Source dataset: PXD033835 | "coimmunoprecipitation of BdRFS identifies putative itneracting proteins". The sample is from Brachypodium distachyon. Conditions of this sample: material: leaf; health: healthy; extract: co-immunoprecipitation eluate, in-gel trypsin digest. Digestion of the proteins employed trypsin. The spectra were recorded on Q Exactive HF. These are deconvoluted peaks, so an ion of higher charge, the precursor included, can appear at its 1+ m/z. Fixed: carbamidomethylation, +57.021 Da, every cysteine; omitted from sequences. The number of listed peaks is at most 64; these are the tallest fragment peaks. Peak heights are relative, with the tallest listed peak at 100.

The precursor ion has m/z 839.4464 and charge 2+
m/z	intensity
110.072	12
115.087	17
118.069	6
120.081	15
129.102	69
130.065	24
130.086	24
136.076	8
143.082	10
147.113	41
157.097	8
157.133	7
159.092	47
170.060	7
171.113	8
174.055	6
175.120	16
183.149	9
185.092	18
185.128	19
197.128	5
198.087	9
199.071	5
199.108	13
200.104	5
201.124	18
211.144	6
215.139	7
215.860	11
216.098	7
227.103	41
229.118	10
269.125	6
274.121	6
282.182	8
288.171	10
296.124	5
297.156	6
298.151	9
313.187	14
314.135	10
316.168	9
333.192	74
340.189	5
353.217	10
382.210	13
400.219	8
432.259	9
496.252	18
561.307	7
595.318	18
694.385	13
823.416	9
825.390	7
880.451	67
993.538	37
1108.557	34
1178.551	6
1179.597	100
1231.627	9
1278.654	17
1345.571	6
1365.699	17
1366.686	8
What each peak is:
y(1) 175.120
y(4) 496.252
y(5) 595.318
y(6) 694.385
y(7) 823.416
y(8) 880.451
y(9) 993.538
y(10) 1108.557
y(11) 1179.597
y(12) 1278.654
y(13) 1365.699
b(2) 185.128
b(3) 313.187
b(4) 400.219
b(4)-H2O 382.210
a(2) 157.133
imm Y 136.076
What it could be: {"LAQSVADLGEVVSAYR": "99%"}
Modifications: none | Calculated mass: 1676.8733 Da | Matched intensity: 38% | Cleavages seen: 12 of 15 | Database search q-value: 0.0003 | From protein: Prokaryotic-type class I peptide chain release factors domain-containing protein (LOC100835769, I1IJQ2) | Organism: Brachypodium distachyon | Observed mass: 1676.878 Da